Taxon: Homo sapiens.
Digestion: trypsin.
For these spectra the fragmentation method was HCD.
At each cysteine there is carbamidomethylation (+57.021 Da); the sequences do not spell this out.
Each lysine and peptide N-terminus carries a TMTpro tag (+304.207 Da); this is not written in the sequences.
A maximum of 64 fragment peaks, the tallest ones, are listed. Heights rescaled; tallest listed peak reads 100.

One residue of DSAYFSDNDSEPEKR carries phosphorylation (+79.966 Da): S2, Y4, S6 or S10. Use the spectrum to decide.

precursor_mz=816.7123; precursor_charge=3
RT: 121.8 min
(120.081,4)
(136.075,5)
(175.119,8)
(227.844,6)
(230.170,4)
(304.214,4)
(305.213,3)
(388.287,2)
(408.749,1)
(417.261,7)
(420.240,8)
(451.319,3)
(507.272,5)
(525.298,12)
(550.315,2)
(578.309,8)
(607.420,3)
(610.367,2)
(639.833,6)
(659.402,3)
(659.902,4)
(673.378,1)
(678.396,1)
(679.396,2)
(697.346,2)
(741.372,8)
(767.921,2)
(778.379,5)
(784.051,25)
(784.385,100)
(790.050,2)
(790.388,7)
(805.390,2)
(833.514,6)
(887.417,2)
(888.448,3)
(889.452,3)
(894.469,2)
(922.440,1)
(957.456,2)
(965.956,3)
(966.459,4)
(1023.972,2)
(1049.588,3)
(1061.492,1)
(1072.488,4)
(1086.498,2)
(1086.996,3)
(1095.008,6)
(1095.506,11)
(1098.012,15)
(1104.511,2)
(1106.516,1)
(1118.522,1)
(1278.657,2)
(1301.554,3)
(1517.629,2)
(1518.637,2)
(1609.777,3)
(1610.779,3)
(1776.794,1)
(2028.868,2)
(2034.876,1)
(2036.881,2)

DSAYFS[+79.9663]DNDSEPEKR, modified at S6. Looking at b4 at 741.372 and b5 at 888.448, the match is with S6, not with Y4. Take b2 at 507.272, b3 at 578.309 and b4 at 741.372: this evidence fits S6 and not S2. Supporting ion data: y6^2 at 525.298, y8^2 at 639.833 and y6 at 1049.588. Fit: S6, not S10.

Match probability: 99%
Fragment matches: 120.081 (imm. F), 136.075 (imm. Y), 175.119 (y1), 304.214 (y2^2), 305.213 (whole tag), 408.749 (y4-NH3^2), 417.261 (y4^2), 420.240 (b1), 507.272 (b2), 525.298 (y6^2), 550.315 (a3), 578.309 (b3), 607.420 (y2), 639.833 (y8^2), 659.402 (int(PEK)), 697.346 (y9^2), 741.372 (b4), 784.051 (prec-H3PO4^3), 805.390 (y11-H3PO4^2), 833.514 (y4), 888.448 (b5), 922.440 (y13-H3PO4^2), 957.456 (b6-H3PO4), 965.956 (y14-H3PO4^2), 966.459 (y14-H3PO4^2 isotope), 1049.588 (y6), 1072.488 (b7-H3PO4), 1278.657 (y8), 1301.554 (b9-H3PO4), 1517.629 (b11-H3PO4), 1518.637 (b11-H3PO4 isotope), 1609.777 (y11-H3PO4), 1610.779 (y11-H3PO4 isotope), 2028.868 (y14)